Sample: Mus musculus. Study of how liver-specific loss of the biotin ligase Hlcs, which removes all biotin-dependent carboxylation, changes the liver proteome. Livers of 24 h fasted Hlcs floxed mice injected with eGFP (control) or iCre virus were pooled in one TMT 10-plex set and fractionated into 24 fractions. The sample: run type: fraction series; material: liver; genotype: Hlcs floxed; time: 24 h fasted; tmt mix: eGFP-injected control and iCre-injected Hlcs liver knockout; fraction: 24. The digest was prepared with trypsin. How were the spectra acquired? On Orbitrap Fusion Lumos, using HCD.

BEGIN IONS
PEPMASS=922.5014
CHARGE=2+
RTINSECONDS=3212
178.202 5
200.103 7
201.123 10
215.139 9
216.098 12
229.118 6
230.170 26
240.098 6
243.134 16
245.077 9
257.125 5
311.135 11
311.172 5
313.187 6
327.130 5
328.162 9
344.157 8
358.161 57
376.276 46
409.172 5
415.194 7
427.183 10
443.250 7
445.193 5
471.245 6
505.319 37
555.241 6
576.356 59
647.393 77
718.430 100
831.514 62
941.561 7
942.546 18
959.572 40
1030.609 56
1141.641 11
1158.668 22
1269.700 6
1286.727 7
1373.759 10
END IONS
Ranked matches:
#1 IEDLSQQAQLAAAEK(+229.16) (confidence 99%)
Modified residues: a TMT 6/10/11-plex tag on K15 | Formula: C76[13C]4H135N20[15N]O28 | Calculated monoisotopic mass: 1842.9890 Da | Precursor error: -0.4 ppm | Explained intensity: 93% | Source protein: Nascent polypeptide-associated complex subunit alpha (Naca, Q60817) | Measured neutral mass: 1842.988 Da
Fragment annotation:
internal QA 200.103
internal LS 201.123
a_2 215.139
internal SQ 216.098
internal DL 229.118
intact tag 230.170
b_2 243.134
internal ED 245.077
internal QQ 257.125
internal AQL 313.187
internal QQA 328.162
internal SQQ 344.157
b_3 358.161
y_1 376.276
internal SQQA 415.194
a_4 443.250
internal EDLS 445.193
b_4 471.245
y_2 505.319
y_3 576.356
y_4 647.393
y_5 718.430
y_6 831.514
y_7-H2O 941.561
y_7-NH3 942.546
y_7 959.572
y_8 1030.609
y_9-NH3 1141.641
y_9 1158.668
y_10-NH3 1269.700
y_10 1286.727
y_11 1373.759